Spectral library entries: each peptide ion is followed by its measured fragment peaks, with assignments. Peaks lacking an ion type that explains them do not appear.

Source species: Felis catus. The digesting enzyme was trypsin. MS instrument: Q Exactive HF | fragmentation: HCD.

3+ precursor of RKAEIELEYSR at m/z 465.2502
[84.04,12] = immonium E-H2O
[84.08,19] = immonium K-NH3
[86.10,100] = immonium L/I
[102.05,45] = immonium E
[136.08,11] = immonium Y
[175.12,16] = y1
[425.21,34] = y3
[485.28,30] = b4
[536.24,10] = y4-H2O
[554.25,39] = y4
[667.33,14] = y5
Estimated confidence: very strong

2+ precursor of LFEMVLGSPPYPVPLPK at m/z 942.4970
[130.09,19] = y1-NH3
[136.08,56] = immonium Y
[147.11,65] = y1
[233.16,61] = a2
[244.16,58] = y2
[261.16,68] = b2
[294.18,71] = int PVP
[390.20,50] = b3
[454.30,52] = y4
[504.29,12] = y9^2
[554.30,20] = int PPYPV
[650.42,38] = y6
[1007.59,100] = y9
[1151.63,14] = y11
[1264.72,13] = y12
Estimated confidence: strong